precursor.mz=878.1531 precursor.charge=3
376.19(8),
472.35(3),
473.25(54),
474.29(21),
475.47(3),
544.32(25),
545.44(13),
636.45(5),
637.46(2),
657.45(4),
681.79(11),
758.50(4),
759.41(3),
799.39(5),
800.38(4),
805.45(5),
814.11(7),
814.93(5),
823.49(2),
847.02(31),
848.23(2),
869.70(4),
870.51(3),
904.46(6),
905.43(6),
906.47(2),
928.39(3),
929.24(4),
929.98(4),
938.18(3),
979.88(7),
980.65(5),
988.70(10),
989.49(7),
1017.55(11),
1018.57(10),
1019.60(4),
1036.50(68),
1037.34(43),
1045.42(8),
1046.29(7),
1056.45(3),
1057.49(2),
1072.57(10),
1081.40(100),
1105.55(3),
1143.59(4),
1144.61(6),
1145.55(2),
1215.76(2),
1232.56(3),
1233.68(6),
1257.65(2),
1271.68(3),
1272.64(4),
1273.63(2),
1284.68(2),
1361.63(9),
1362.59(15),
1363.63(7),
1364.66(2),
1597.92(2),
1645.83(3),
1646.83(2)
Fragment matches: 1036.50 (b17-H2O++); 473.25 (y2); 544.32 (y3); 474.29 (y2 isotope); 1017.55 (b7); 681.79 (b10++); 988.70 (b16++); 1361.63 (b10); 1045.42 (b17++); 376.19 (y1); 904.46 (b6); 636.45 (y10++); 805.45 (b5); 758.50 (y5); 657.45 (y4); 1232.56 (b9); 1271.68 (y10); 938.18 (b15++)
Possible sequences: {"[TMT6plex]-AEEFVVLSQEPSVTETIAPK[TMT6plex]": "99%"}
PTMs: a TMT 6/10/11-plex tag on the N-terminus and a TMT 6/10/11-plex tag on K20
Monoisotopic mass: 2631.4413 Da
Intensity explained: 41%
Backbone bonds with an ion: 10 of 19
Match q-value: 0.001
Protein match: E1A-binding protein p400 (EP400, Q96L91)
Residues: 2079-2098
Species: Homo sapiens
Precursor neutral mass: 2631.437 Da

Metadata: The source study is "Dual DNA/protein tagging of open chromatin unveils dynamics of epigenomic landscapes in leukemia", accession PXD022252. The sample comes from Homo sapiens. Biotin-labelled nuclear lysates enriched on streptavidin beads, on-bead LysC/trypsin digestion, TMT labelling, pooling, basic reversed-phase fractionation into 24 fractions; nanoLC on Accucore C18, Orbitrap Fusion with SPS-MS3 TMT quantification. Sample conditions: material: nuclear lysate; extract: streptavidin enrichment of biotin-tagged chromatin proteins. The digest was prepared with trypsin. Spectra were recorded on LTQ Orbitrap using CID fragmentation. MS2 resolution: low (0.5 m/z tolerance).